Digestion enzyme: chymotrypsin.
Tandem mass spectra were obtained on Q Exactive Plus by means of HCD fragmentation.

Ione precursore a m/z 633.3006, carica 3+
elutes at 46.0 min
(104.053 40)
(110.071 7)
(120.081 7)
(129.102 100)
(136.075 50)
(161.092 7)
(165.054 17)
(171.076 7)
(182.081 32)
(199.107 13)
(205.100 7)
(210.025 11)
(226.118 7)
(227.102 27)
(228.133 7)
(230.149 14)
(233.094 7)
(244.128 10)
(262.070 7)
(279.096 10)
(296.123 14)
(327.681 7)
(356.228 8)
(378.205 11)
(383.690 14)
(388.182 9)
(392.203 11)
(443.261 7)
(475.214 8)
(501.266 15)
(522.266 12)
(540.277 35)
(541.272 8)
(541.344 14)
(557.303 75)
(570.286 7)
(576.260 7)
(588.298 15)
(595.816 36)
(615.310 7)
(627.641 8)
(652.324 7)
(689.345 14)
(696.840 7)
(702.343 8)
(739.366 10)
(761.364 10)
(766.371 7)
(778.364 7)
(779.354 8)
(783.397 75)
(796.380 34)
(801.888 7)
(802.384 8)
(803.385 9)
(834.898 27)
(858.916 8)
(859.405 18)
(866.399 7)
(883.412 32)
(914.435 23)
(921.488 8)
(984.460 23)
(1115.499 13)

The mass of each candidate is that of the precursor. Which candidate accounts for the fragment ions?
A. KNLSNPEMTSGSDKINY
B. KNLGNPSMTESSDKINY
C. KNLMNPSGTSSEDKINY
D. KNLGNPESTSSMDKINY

KNLSNPEMTSGSDKINY, option A. Ion matches (b and y): 17 for A, 7 for B, 6 for C and 6 for D.

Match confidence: very strong
Interpreted peaks: {"557.303": "b5", "783.397": "b7", "136.075": "imm Y", "104.053": "imm M", "540.277": "b5-17", "796.380": "y7", "883.412": "y8", "182.081": "y1", "227.102": "internal PE", "984.460": "y9", "914.435": "b8", "296.123": "y2", "383.690": "b7-17^2+", "1115.499": "y10", "199.107": "internal PE-28", "392.203": "b7^2+", "739.366": "y6", "279.096": "y2-17", "244.128": "internal DK", "388.182": "internal GSDK", "356.228": "b3", "779.354": "y7-17", "802.384": "b15^2+ iso1", "858.916": "b16^2+", "233.094": "internal MT", "228.133": "internal NL", "652.324": "y5", "226.118": "b2-17", "443.261": "b4", "205.100": "internal MT-28", "801.888": "b15^2+", "766.371": "b7-17", "327.681": "b6^2+", "778.364": "y7-18"}